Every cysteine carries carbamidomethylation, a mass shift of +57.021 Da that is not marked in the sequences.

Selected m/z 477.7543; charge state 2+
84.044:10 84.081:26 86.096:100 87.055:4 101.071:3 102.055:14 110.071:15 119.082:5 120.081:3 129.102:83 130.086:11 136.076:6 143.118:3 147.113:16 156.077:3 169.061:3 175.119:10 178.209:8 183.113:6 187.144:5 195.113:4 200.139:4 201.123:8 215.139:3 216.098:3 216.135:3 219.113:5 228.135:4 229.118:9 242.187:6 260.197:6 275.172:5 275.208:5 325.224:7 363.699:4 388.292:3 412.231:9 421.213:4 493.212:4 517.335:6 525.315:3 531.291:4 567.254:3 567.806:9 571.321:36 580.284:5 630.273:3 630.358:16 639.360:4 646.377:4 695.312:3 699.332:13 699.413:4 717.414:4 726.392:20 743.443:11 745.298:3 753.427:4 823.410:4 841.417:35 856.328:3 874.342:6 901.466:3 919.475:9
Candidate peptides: {"IN(deam)SNLHGAK": 0.99}
Modifications: deamidation on N2
Elemental formula: C40H67N13O14
Theoretical neutral mass: 953.4930 Da
Precursor error: +1.0 ppm
Explained intensity: 57%
Bonds covered: 7 of 8
Observed mass: 953.494 Da
Order not shown by the fragments: G7-A8
Peaks accounted for: 147.11 -> y1 | 275.17 -> y3 | 412.23 -> y4 | 525.32 -> y5 | 639.36 -> y6 | 726.39 -> y7 | 363.70 -> y7++ | 841.42 -> y8 | 421.21 -> y8++ | 229.12 -> b2 | 129.10 -> y1-H2O | 130.09 -> y1-NH3 | 200.14 -> y2-H2O | 823.41 -> y8-H2O | 201.12 -> a2 | 84.08 -> Imm-K-NH3 | 86.10 -> Imm-L/I | 87.06 -> Imm-N | 110.07 -> Imm-H

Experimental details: The analysed material came from Borreliella burgdorferi. Recorded for this sample: run type: fraction series; strain: B31-5A4; extract: total proteome, high pH reversed-phase fractionation; fraction: fraction 14.